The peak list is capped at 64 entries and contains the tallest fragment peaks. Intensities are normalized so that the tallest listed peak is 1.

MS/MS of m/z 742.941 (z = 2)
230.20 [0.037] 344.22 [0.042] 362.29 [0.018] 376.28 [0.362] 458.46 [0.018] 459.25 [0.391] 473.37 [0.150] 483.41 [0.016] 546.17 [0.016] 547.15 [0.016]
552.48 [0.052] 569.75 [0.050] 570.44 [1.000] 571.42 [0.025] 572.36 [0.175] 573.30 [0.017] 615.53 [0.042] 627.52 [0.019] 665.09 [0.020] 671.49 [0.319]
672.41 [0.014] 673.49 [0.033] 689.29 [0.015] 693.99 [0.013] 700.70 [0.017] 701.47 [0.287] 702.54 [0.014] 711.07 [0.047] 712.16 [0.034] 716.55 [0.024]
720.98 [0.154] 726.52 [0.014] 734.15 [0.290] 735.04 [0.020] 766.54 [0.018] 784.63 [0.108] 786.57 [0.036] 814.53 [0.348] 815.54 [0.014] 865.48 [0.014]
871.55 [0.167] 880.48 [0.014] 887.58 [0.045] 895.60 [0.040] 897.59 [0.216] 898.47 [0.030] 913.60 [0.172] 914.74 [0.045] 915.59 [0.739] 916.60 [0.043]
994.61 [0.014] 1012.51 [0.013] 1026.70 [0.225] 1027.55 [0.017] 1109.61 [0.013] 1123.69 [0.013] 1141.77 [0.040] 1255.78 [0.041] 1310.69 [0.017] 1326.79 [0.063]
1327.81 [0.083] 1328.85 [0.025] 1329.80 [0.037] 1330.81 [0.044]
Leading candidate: (tmt)-NDIELTPPK(tmt)
Assignment confidence: very high, 99%
Modifications: a TMT 6/10/11-plex tag on the N-terminus and a TMT 6/10/11-plex tag on K9
Molecular formula: C61[13C]8H115N13[15N]2O20
Calculated monoisotopic mass: 1483.8652 Da
Intensity explained: 81%
Bonds covered: 8 of 8
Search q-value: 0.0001
Source protein: Lethal(3)malignant brain tumor-like protein 2 (L3MBTL2, Q969R5)
Precursor neutral mass: 1483.867 Da
Stretches of unproven order: none
Fragment matches: 344.22 b1; 376.28 y1; 459.25 b2; 473.37 y2; 552.48 y3-18; 570.44 y3; 572.36 b3; 573.30 b3+i; 671.49 y4; 672.41 y4+i; 673.49 a4; 701.47 b4; 702.54 b4+i; 734.15 precursor-18^2; 784.63 y5; 786.57 a5; 814.53 b5; 815.54 b5+i; 887.58 a6; 895.60 y6-18; 897.59 b6-18; 913.60 y6; 914.74 y6+i; 915.59 b6; 916.60 b6+i; 994.61 b7-18; 1026.70 y7; 1027.55 y7+i; 1141.77 y8

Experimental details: Organism of origin: Homo sapiens. Recorded for this sample: run type: fraction series; strain: Jurkat; material: cells; health: T-cell acute lymphoblastic leukemia cell line; time: 4 hours; tmt channels: vehicle (DMSO) x3, ALV1 1 µM, ALV2 1 µM; fraction: 11. Protease: trypsin. Instrument and fragmentation method: Orbitrap Fusion Lumos, CID. Fragments were measured at unit resolution, so match them within 0.5 m/z.